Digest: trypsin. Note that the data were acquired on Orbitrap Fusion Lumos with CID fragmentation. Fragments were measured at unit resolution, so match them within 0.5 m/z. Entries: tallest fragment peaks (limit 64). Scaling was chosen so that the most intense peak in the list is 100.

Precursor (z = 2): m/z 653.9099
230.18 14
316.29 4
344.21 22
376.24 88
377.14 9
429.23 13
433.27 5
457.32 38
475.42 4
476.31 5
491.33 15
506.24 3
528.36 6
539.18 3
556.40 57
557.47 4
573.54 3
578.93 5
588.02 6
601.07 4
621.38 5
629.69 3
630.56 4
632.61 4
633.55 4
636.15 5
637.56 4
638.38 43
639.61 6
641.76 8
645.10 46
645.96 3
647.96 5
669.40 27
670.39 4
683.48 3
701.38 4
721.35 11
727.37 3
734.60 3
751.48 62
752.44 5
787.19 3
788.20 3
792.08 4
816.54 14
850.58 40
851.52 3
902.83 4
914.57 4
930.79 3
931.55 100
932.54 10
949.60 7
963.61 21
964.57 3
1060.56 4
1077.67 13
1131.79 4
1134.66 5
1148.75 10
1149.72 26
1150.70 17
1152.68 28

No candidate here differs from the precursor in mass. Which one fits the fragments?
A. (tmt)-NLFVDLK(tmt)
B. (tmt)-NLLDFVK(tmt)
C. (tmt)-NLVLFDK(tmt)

The answer is (tmt)-NLVLFDK(tmt), option C.

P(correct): 0.99
Peaks accounted for:
- y1, 376.24
- y2, 491.33
- y3, 638.38
- y4, 751.48
- y5, 850.58
- y6, 963.61
- b1, 344.21
- b2, 457.32
- b3, 556.40
- b4, 669.40
- b5, 816.54
- b6, 931.55
- y3-17, 621.38
- b6-17, 914.57
- a1, 316.29
- a2, 429.23
- a3, 528.36
- parent-18^2, 645.10
- y1 isotope, 377.14
- b3 isotope, 557.47
- b4 isotope, 670.39
- y4 isotope, 752.44
- y5 isotope, 851.52
- b6 isotope, 932.54
- y6 isotope, 964.57